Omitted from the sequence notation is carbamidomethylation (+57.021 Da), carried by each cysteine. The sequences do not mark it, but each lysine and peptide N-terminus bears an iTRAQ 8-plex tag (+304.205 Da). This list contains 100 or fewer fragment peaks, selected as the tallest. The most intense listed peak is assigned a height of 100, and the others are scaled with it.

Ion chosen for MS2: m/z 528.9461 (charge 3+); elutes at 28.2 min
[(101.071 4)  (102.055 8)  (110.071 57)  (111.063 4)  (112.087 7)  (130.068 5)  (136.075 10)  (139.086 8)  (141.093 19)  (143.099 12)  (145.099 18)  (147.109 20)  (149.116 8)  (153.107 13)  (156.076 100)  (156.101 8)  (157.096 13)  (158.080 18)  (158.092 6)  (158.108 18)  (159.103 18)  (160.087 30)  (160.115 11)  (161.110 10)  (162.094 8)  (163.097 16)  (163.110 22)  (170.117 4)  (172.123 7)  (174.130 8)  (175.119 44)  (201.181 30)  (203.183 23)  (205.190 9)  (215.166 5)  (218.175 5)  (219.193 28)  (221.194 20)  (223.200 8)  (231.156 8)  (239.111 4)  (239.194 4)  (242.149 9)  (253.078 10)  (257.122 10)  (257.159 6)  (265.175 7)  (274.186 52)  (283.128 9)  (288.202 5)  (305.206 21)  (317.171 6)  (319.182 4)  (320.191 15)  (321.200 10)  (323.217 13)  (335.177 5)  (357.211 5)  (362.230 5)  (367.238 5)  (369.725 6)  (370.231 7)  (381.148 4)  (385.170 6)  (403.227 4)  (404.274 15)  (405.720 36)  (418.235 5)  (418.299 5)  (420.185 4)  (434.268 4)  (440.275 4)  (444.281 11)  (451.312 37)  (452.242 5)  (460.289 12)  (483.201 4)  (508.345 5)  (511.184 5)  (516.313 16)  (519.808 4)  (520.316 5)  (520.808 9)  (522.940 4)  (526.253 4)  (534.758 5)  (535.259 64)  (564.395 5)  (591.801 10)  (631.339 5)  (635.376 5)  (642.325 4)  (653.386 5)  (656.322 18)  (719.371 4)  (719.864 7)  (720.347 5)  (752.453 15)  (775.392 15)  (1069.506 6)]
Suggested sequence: RFSDGSDLEVR (confidence 0.99)
Modified residues: only the fixed ones
Formula: C60[13C]7H109N20[15N]O23
Precursor mass error: -2.9 ppm
Bond coverage: 7 of 10
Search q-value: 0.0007
From protein: Fibronectin type-III domain-containing protein (C7M84_009145, A0A3R7PHX2)
Residues: 1184-1194
Taxon: Penaeus vannamei
Cleavage: one end was not made by the enzyme
Peak labels: 102.06: immonium E, 112.09: immonium R-NH3, 158.09: y1-NH3, 175.12: y1, 231.16: b1(2+), 257.16: y2-NH3, 274.19: y2, 403.23: y3, 405.72: b4(2+), 516.31: y4, 522.94: precursor-H2O(3+), 526.25: b7-H2O(2+), 535.26: b7(2+), 591.80: b8(2+), 631.34: y5, 656.32: b9(2+), 775.39: y7, 1069.51: b7

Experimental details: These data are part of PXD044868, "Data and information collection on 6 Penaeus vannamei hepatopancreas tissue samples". The sample material stems from Penaeus vannamei. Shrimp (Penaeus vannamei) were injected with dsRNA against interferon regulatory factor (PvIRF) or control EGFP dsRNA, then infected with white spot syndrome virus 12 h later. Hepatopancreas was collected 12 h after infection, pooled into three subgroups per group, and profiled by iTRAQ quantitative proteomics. Sample conditions: material: hepatopancreas; treatment: white spot syndrome virus infection; time: 12 h post infection. Proteins were proteolysed with trypsin. Instrument of acquisition: Q Exactive HF.